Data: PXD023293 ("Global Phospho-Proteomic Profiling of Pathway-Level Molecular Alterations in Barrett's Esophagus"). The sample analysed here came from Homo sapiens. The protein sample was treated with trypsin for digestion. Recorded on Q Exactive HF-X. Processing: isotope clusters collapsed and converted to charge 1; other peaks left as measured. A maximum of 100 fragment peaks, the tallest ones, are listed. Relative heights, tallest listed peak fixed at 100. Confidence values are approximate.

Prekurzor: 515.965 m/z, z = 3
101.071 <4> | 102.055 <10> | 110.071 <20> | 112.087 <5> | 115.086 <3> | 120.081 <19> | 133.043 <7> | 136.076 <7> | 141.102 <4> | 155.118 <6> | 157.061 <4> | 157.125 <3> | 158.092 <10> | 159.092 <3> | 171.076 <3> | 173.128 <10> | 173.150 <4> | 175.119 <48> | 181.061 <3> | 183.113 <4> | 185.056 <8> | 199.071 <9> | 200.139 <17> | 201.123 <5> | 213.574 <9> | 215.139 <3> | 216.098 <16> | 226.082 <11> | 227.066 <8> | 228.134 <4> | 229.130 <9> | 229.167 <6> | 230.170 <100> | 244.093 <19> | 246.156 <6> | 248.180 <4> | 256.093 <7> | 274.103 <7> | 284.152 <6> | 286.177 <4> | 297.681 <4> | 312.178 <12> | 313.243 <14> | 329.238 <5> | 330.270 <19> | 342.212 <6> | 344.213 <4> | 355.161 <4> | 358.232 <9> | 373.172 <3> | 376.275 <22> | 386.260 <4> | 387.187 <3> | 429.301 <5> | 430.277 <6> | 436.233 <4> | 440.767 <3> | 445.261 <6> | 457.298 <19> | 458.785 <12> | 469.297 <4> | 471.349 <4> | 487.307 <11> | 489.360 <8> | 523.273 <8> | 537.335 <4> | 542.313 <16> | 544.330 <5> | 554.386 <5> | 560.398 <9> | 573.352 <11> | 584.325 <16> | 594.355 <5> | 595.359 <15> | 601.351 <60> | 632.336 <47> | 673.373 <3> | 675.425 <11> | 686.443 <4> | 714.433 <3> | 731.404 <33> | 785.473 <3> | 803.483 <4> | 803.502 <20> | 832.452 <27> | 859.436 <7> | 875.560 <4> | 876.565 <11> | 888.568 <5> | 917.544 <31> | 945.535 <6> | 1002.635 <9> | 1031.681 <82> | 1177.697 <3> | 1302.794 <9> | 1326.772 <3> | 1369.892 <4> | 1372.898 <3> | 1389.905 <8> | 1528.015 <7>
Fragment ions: 175.119 = y1 +R, 246.156 = y2 +A, 430.277 = y4 +AI, 632.336 = y6 +DS, 731.404 = y7 +V, 832.452 = y8 +T, 945.535 = y9 +L, 1302.794 = y10 +K(tmt), 244.093 = b2 +NE, 601.351 = b3 +K(tmt), 714.433 = b4 +L, 158.092 = y1-NH3, 229.130 = y2-NH3, 342.212 = y3-NH3, 226.082 = b2-H2O, 227.066 = b2-NH3, 584.325 = b3-NH3, 216.098 = a2, 573.352 = a3, 686.443 = a4, 256.093 = int. DSA-H2O, 274.103 = int. DSA, 373.172 = int. VDSA, 387.187 = int. DSAI, 102.055 = imm. E, 112.087 = imm. R-NH3, 230.170 = intact tag
Peptide call: NEK(tmt)LTVDSAIAR, probability 99%
PTMs: a TMT 6/10/11-plex tag on K3
Chemical formula: C63[13C]4H117N18[15N]O22
Explained intensity: 43%
Measured neutral mass: 1544.873 Da